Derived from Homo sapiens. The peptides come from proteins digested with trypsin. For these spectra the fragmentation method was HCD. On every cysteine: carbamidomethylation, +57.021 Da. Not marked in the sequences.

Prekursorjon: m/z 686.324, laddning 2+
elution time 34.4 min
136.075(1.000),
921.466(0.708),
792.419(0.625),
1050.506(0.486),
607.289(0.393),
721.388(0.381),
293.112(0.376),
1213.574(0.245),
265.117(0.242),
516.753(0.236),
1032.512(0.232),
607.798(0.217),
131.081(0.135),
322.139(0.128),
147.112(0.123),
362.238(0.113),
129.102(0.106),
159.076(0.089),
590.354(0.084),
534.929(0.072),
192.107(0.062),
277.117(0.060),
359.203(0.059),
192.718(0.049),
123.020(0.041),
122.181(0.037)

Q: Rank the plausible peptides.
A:
1) SAYQ[Deamidated]EAMDISKK (confident)

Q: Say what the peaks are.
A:
- 129.102: y1-H2O
- 131.081: a2
- 136.075: imm(Y)
- 147.112: y1
- 159.076: b2
- 265.117: YQ[Deamidated]-CO internal
- 293.112: YQ[Deamidated] internal
- 322.139: b3
- 362.238: y3
- 516.753: y9-H2O 2+
- 590.354: y5
- 607.289: y10 2+
- 721.388: y6
- 792.419: y7
- 921.466: y8
- 1050.506: y9
- 1213.574: y10